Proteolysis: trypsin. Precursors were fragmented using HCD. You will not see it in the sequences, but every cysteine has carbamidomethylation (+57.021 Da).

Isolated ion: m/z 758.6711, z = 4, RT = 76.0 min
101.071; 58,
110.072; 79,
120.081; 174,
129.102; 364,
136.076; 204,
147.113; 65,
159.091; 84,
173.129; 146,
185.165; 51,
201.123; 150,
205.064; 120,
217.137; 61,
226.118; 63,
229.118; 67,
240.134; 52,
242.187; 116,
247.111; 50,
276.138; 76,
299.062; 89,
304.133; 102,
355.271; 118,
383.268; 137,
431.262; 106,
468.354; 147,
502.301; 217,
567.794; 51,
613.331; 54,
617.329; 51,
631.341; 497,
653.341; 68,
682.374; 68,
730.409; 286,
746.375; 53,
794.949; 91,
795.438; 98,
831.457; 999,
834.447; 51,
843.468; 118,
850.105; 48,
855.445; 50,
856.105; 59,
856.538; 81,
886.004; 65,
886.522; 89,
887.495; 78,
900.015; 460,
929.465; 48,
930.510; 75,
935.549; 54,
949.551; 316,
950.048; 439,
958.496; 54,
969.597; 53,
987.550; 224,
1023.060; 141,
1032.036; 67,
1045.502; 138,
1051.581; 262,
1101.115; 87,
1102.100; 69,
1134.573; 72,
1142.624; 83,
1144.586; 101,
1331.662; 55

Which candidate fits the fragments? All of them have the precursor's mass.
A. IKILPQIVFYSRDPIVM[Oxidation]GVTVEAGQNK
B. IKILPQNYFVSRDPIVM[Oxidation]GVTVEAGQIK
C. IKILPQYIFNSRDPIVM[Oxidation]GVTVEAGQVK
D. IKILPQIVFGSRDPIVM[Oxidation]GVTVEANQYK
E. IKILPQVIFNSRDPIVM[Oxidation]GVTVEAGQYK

C; IKILPQYIFNSRDPIVM[Oxidation]GVTVEAGQVK. Match counts for b and y ions: 5 for A, 5 for B, 27 for C, 5 for D and 5 for E.

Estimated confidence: confident, 99%
Annotation: immonium Q 101.071 | immonium F 120.081 | y1-H2O 129.102 | immonium Y 136.076 | y1 147.113 | internal VT-CO 173.129 | internal VT 201.123 | internal M[Oxidation]G 205.064 | internal PQ 226.118 | internal VE 229.118 | b2 242.187 | internal VM[Oxidation] 247.111 | internal VM[Oxidation]G 304.133 | b3 355.271 | y4 431.262 | b4 468.354 | y5 502.301 | y11^2 567.794 | y6-H2O 613.331 | y12^2 617.329 | y6 631.341 | b17^3 682.374 | y7 730.409 | b13^2 794.949 | y8 831.457 | b14^2 843.468 | y23^3 855.445 | b7 856.538 | b15^2 900.015 | y9 930.510 | b16^2 949.551 | b16^2+i 950.048 | y18^2 958.496 | b8 969.597 | y10 987.550 | b17^2 1023.060 | y19^2 1032.036 | b18^2 1051.581 | b19^2 1101.115 | y11 1134.573 | b20-H2O^2 1142.624